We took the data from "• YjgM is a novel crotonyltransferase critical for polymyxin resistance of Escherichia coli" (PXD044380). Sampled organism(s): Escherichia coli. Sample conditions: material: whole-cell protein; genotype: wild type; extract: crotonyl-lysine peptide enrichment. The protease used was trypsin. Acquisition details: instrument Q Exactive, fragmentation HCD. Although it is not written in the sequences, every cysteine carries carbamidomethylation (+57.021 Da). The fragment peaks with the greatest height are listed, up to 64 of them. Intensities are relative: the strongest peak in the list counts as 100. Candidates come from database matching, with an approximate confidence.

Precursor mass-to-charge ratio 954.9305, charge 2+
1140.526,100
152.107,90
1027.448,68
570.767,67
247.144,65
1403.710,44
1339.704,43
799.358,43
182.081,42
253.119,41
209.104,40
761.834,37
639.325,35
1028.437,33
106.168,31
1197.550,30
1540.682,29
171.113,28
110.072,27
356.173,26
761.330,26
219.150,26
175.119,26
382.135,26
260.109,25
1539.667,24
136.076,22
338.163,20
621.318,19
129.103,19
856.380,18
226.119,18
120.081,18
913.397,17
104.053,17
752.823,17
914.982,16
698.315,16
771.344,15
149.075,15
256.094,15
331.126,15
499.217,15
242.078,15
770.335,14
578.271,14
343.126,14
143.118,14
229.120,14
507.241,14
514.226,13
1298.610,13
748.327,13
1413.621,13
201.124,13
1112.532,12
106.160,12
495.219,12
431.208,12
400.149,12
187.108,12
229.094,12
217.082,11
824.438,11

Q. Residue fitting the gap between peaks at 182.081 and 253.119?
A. Gap of 71.038 observed, consistent with residue mass 71.037 for alanine (A).

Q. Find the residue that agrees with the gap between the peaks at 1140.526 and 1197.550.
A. Taking the difference yields 57.024, in agreement with glycine (G), residue mass 57.021.

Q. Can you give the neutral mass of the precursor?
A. The value is 1907.846 Da, the product of (m/z − 1.00728) and 2.

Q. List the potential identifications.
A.
* HAFSK[Crotonyl]CGGNLGTDGSVAY, 90%

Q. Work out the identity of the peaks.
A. imm H at 110.072; imm F at 120.081; imm Y at 136.076; int. LG-CO at 143.118; int. LG at 171.113; y(1) at 182.081; int. SV at 187.108; b(2) at 209.104; int. TD at 217.082; int. GGN at 229.094; y(2) at 253.119; int. GTDG at 331.126; b(3)-H2O at 338.163; b(3) at 356.173; b(9)^2 at 514.226; b(10)^2 at 570.767; b(5)-H2O at 621.318; b(5) at 639.325; b(13)-H2O^2 at 698.315; b(15)-H2O^2 at 770.335; b(6) at 799.358; b(7) at 856.380; b(8) at 913.397; b(9) at 1027.448; a(10) at 1112.532; b(10) at 1140.526; b(11) at 1197.550; b(12) at 1298.610; b(13) at 1413.621; b(15)-H2O at 1539.667; b(15)-H2O isotope at 1540.682